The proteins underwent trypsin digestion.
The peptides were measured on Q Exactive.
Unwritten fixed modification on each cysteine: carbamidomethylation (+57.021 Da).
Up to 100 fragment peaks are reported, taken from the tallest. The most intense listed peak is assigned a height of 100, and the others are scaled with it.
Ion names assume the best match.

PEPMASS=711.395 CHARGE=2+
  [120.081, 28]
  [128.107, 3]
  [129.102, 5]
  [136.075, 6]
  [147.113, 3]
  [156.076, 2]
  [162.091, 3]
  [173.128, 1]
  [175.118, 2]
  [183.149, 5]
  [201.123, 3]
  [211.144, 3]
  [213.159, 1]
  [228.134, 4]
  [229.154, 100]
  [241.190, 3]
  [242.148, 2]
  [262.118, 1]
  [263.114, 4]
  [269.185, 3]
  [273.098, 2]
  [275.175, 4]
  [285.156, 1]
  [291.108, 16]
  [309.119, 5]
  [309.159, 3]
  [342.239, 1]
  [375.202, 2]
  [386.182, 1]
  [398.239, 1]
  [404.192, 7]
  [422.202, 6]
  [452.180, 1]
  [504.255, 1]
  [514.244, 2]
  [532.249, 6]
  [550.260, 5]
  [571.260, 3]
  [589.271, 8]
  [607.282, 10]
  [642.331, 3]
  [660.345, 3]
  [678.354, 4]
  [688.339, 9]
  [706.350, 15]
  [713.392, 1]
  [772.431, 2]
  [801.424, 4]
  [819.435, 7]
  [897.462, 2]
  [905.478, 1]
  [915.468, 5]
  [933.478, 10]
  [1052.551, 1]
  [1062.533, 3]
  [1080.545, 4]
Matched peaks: y(2) (229.154) | y(3) (342.239) | b(2) (309.119) | b(3) (422.202) | b(4) (550.260) | b(5) (607.282) | b(6) (706.350) | b(7) (819.435) | b(8) (933.478) | b(9) (1080.545) | y(2)-H2O (211.144) | b(2)-H2O (291.108) | b(3)-H2O (404.192) | b(4)-H2O (532.249) | b(5)-H2O (589.271) | b(6)-H2O (688.339) | b(7)-H2O (801.424) | b(8)-H2O (915.468) | b(9)-H2O (1062.533) | a(6) (678.354) | a(8) (905.478) | a(9) (1052.551) | internal-VL (213.159) | internal-LN (228.134) | internal-LQ (242.148) | internal-NF (262.118) | internal-QGV (285.156) | internal-LNF (375.202) | internal-LQGV (398.239) | imm F (120.081)
Candidate: [Acetyl]-EHLQGVLNFLPL
Posterior probability: 90%
Mods: acetylation on the N-terminus | Calculated monoisotopic mass: 1420.7715 Da | Backbone bonds with an ion: 9 of 11 | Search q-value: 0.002 | Measured neutral mass: 1420.775 Da | Order not shown by the fragments: E1-H2, P11-L12